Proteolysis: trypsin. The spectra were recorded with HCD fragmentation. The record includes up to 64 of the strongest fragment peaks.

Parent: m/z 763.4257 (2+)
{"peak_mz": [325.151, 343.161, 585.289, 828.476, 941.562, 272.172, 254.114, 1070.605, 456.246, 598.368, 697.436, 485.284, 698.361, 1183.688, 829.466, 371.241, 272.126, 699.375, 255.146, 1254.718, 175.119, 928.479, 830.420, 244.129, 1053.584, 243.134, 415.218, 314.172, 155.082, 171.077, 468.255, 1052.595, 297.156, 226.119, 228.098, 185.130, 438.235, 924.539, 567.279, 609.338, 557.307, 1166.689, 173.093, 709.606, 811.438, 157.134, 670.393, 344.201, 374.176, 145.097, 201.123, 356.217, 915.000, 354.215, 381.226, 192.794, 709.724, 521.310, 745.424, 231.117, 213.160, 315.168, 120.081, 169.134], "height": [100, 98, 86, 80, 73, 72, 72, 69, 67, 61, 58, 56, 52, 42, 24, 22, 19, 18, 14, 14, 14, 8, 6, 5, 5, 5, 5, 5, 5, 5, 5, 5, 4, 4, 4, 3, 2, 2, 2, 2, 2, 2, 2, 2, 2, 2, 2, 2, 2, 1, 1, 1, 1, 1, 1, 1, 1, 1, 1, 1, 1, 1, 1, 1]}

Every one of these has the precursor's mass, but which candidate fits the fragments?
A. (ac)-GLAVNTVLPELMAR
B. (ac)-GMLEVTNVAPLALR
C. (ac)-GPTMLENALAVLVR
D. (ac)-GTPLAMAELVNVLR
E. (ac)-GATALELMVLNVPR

Candidate E. Matching b and y ions: 2 for A, 1 for B, 1 for C, 1 for D and 17 for E.

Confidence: very high
Identified fragments: AT-CO internal 145.10; AT-H2O internal 155.08; AL-CO internal 157.13; b(2) 171.08; AT internal 173.09; y(1) 175.12; AL internal 185.13; VL internal 213.16; MV internal 231.12; LE internal 243.13; a(3) 244.13; b(3)-H2O 254.11; y(2)-NH3 255.15; b(3) 272.13; y(2) 272.17; ALE internal 314.17; a(4) 315.17; b(4)-H2O 325.15; b(4) 343.16; LMV internal 344.20; y(3)-NH3 354.22; LEL internal 356.22; y(3) 371.24; ELM internal 374.18; TALE internal 415.22; b(5)-H2O 438.24; b(5) 456.25; y(4)-NH3 468.26; y(4) 485.28; b(6)-H2O 567.28; b(6) 585.29; y(5) 598.37; y(6) 697.44; y(7) 828.48; y(8)-NH3 924.54; b(9) 928.48; y(8) 941.56; y(9)-H2O 1052.60; y(9)-NH3 1053.58; y(9) 1070.61; y(10) 1183.69; y(11) 1254.72